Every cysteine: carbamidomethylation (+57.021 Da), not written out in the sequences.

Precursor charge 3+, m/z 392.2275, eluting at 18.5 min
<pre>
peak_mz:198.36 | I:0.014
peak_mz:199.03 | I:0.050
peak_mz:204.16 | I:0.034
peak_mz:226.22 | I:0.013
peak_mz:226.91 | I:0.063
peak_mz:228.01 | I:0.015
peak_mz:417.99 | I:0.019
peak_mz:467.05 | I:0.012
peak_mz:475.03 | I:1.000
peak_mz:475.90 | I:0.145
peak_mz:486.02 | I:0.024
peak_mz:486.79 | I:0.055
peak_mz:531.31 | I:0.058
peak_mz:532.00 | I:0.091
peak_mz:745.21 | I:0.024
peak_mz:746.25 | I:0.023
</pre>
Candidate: LINRIM[Oxidation]VDGK (prob. 90%)
Chemical formula: C50H91N15O15S; Monoisotopic mass: 1173.6540 Da; Precursor mass error: +5.7 ppm; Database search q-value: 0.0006; Protein match: Small ribosomal subunit protein uS7 (rpsG, A0A2T5IPA7); Observed mass: 1173.661 Da
Annotated peaks:
<pre>
peak_mz:198.36 | I:0.014 | id:?
peak_mz:199.03 | I:0.050 | id:a2+
peak_mz:204.16 | I:0.034 | id:y2+
peak_mz:226.22 | I:0.013 | id:?
peak_mz:226.91 | I:0.063 | id:b2+
peak_mz:228.01 | I:0.015 | id:?
peak_mz:417.99 | I:0.019 | id:?
peak_mz:467.05 | I:0.012 | id:?
peak_mz:475.03 | I:1.000 | id:y8++
peak_mz:475.90 | I:0.145 | id:?
peak_mz:486.02 | I:0.024 | id:b8++
peak_mz:486.79 | I:0.055 | id:?
peak_mz:531.31 | I:0.058 | id:y9++
peak_mz:532.00 | I:0.091 | id:?
peak_mz:745.21 | I:0.024 | id:?
peak_mz:746.25 | I:0.023 | id:?
</pre>

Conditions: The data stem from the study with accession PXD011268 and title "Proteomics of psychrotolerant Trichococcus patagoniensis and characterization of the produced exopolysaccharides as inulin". The sample was taken from Trichococcus patagoniensis. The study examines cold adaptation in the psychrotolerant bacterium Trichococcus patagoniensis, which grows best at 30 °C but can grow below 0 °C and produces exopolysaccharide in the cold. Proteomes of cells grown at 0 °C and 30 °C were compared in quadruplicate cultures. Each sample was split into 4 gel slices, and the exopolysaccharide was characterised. Sample details: strain: DSM 18806T; material: cells; treatment: growth at 0 °C; extract: French press lysate, in-gel tryptic digest; fraction: gel slice d. The enzyme used for digestion was trypsin. Precursors were fragmented using CID; instrument: LTQ Orbitrap. Fragment m/z values are accurate only to about 0.5.